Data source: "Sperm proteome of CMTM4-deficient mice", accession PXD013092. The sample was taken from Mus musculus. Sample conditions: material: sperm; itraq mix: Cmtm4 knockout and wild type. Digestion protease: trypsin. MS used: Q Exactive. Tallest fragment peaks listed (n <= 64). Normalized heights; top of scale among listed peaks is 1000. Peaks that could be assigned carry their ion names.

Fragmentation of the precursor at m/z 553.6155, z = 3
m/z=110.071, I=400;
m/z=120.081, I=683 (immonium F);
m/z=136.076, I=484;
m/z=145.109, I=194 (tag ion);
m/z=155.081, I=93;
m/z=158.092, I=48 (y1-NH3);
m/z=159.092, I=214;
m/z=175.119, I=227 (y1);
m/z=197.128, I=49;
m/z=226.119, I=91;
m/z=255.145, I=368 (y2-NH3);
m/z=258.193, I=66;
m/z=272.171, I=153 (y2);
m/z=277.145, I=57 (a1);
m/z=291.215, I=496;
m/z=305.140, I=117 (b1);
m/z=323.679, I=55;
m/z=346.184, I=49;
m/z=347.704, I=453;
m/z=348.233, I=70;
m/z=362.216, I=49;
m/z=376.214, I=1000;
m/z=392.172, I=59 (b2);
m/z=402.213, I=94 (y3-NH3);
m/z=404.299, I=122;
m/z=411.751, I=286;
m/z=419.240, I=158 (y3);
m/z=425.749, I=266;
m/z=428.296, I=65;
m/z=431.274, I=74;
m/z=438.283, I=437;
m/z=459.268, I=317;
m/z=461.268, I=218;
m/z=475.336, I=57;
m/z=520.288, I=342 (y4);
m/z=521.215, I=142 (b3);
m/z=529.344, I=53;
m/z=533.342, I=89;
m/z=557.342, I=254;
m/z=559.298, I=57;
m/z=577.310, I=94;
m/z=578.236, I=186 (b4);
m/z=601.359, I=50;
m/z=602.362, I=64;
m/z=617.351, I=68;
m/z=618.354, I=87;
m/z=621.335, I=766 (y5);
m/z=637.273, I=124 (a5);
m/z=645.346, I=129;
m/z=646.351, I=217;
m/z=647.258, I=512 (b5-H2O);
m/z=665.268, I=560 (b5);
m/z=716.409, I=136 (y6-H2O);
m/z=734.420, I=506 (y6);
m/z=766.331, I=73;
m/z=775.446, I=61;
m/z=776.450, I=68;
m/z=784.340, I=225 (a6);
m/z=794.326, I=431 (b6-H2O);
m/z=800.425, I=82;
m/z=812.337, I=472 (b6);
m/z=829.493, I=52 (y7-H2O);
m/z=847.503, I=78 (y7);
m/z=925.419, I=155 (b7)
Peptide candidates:
1. [+144.1021]-C[+57.0215]SEGSFLLTTFPR [99%]
Formula: C71[13C]3H115N18[15N]O22S
Calculated mass: 1657.8256 Da
Share of listed intensity explained: 50%
Bond coverage: 12 of 12
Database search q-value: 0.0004
Source protein: Non-POU domain-containing octamer-binding protein (Nono, Q99K48)
Protein's organism: Mus musculus
Observed mass: 1657.825 Da
Order taken from the database: none